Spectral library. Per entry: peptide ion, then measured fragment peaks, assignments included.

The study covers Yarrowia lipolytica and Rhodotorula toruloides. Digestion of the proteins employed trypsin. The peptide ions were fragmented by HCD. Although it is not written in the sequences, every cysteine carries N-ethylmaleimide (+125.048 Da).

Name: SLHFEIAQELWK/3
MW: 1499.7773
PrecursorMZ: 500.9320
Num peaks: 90
110.070 9 H immonium
110.077 1
110.833 1
115.086 2
115.612 2
120.079 10 F immonium
129.065 2
129.101 4 y1-H2O
130.064 3
130.085 7 y1-NH3
147.111 14 y1
148.205 3
148.214 7
148.227 9
148.236 3
151.558 2
159.090 23 W immonium
165.333 2
173.127 6 a2
178.316 5
185.128 2 internal IA
187.085 3
197.127 2
199.178 4
200.102 9 internal AQ
240.096 3 internal QE-H2O
240.878 2
241.081 3
243.131 2 b4^2
258.107 6 internal QE
272.171 6
285.134 6 internal HF
293.652 5
298.645 3 b5-H2O^2
300.169 4 internal LW
307.650 8 b5^2
316.164 3 y2-NH3
320.172 5 b3-H2O
324.129 2
333.191 38 y2
338.182 16 b3
341.188 6
341.683 5
343.185 14 y5-H2O^2
350.194 31
352.192 4 y5^2
364.190 3 b6^2
370.140 3
371.191 6 internal QEL
376.708 3
377.198 3
379.195 9 y6-NH3^2
385.713 11
387.710 7 y6^2
390.698 2
396.165 3 internal HFE-H2O
399.711 5 b7^2
402.187 5
414.175 6 internal HFE
430.185 3
442.226 3 internal EIAQ
446.275 20 y3
482.836 5
483.219 9
485.250 11 b4
486.248 3
527.261 7 internal LHFE
555.252 3
557.307 11 y4-H2O
575.317 44 y4
586.296 6 a5
596.284 5 b5-H2O
614.292 100 b5
628.308 3
650.843 4 y10^2
667.343 5
685.342 19
686.349 52 y5-NH3
699.382 6 a6
700.398 3
703.377 53 y5
709.366 9 b6-H2O
727.376 62 b6
739.375 5
757.388 12 y6-NH3
774.412 46 y6
780.406 4 b7-H2O
798.414 26 b7
926.464 4 b8
1055.512 7 b9
Match confidence: 99%